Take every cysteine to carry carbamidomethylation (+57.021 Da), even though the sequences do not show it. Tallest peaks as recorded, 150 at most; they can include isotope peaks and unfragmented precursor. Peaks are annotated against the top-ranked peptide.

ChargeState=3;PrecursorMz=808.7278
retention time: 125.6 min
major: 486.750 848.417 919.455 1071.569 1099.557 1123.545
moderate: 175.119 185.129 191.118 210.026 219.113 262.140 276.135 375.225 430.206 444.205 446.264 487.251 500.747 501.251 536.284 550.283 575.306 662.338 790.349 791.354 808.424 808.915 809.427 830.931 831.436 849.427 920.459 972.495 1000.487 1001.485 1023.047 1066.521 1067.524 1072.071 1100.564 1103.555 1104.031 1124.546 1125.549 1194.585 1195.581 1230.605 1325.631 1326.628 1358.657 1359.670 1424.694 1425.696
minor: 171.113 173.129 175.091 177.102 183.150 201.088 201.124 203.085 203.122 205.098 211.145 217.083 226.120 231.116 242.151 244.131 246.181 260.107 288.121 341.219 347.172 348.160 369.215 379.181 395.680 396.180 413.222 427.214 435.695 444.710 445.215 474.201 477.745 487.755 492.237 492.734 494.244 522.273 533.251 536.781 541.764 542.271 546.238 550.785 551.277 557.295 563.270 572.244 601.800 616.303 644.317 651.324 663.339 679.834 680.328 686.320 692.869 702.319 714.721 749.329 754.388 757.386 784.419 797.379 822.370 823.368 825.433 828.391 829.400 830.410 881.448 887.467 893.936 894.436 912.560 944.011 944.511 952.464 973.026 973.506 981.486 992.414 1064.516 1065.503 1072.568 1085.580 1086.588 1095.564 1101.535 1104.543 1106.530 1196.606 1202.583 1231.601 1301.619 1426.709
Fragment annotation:
  1123.545 y10
  1099.557 b10
  848.417 y7
  1071.569 a10
  919.455 y8
  790.349 b7
  662.338 y6
  1124.546 y10 M+1
  1000.487 b9
  1194.585 y11
  550.283 b10(2+)
  444.205 b8(2+)
  1325.631 y12
  1100.564 b10 M+1
  219.113 b2
  500.747 b9(2+)
  920.459 y8 M+1
  1066.521 y9
  191.118 a2
  1424.694 y13
  1195.581 y11 M+1
  972.495 y18-H2O(2+)
  446.264 y4
  849.427 y7 M+1
  1358.657 b13
  1425.696 y13 M+1
  262.140 y2
  1326.628 y12 M+1
  1001.485 b9 M+1
  1359.670 b13 M+1
  1230.605 b11
  375.225 y3
  276.135 int(AGF)
  1067.524 y9 M+1
  791.354 b7 M+1
  185.129 int(AL)
  575.306 y5
  501.251 b9(2+) M+1
  1125.549 y10 M+2
  203.085 int(MA)
  550.785 b10(2+) M+1
  183.150 int(PI-CO)
  663.339 y6 M+1
  444.710 b8(2+) M+1
  395.680 b7(2+)
  830.410 y7-H2O
  1072.568 a10 M+1
  260.107 int(MAG)
  435.695 b8-NH3(2+)
  348.160 b3
  231.116 int(VM)
  203.122 int(VM-CO)
  177.102 int(GF-CO)
  396.180 b7(2+) M+1
  201.088 int(AE)
  1106.530 y10-NH3
  474.201 int(AWSE)
  1426.709 y13 M+2
  175.091 int(MA-CO)
  679.834 b13(2+)
  557.295 y5-H2O
  1231.601 b11 M+1
  445.215 b8(2+) M+2
  211.145 int(PI)
  347.172 int(AGFA)
  288.121 int(SEA)
  492.237 b9-NH3(2+)
  244.131 y2-H2O
  217.083 int(SE)
  651.324 b12(2+)
  492.734 b9-NH3(2+) M+1
  541.764 b10-NH3(2+)
  205.098 int(GF)
Possible identities: {"FAEDGRNPIVMAGFAWSEALDK": "99%"}
Elemental formula: C109H162N28O33S
Theoretical neutral mass: 2423.1580 Da
Error: +1.5 ppm
Explained intensity: 69%
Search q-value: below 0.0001
Residues the ladder does not order: F1-A2, D4-N7, D21-K22

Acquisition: Proteolysis was carried out with trypsin. The measurements were made on Q Exactive.